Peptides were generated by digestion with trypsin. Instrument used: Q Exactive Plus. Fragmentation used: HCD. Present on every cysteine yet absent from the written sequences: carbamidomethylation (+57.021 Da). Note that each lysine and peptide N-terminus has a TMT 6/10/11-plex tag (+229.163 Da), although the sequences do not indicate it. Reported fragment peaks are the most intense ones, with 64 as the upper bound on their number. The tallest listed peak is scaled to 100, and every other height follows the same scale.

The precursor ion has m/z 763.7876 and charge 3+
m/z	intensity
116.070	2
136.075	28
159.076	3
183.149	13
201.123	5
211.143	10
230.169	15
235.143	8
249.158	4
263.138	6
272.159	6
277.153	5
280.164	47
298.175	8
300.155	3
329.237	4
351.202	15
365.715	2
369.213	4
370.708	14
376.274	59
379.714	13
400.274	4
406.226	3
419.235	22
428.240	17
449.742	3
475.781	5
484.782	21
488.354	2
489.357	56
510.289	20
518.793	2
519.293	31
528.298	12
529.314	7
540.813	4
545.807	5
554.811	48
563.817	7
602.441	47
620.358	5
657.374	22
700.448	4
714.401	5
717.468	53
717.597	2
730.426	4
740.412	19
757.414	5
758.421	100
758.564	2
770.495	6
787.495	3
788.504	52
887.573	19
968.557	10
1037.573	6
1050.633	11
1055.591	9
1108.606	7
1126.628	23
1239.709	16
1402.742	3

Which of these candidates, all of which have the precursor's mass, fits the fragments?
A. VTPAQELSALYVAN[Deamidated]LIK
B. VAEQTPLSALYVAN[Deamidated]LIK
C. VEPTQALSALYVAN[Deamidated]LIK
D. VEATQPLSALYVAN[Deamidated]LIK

Answer: B

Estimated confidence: 99%
Peak labels: 376.274 -> y1; 489.357 -> y2; 602.441 -> y3; 717.468 -> y4; 788.504 -> y5; 887.573 -> y6; 1050.633 -> y7; 329.237 -> b1; 400.274 -> b2; 529.314 -> b3; 657.374 -> b4; 758.421 -> b5; 968.557 -> b7; 1055.591 -> b8; 1126.628 -> b9; 1239.709 -> b10; 740.412 -> b5-H2O; 1037.573 -> b8-H2O; 1108.606 -> b9-H2O; 730.426 -> a5; 159.076 -> SA internal; 183.149 -> PL-CO internal; 201.123 -> LS internal; 211.143 -> PL internal; 235.143 -> YV-CO internal; 249.158 -> LY-CO internal; 263.138 -> YV internal; 272.159 -> LSA internal; 277.153 -> LY internal; 280.164 -> PLS-H2O internal; 298.175 -> PLS internal; 300.155 -> AN[Deamidated]L internal; 369.213 -> PLSA internal; 136.075 -> Y immonium; 230.169 -> intact tag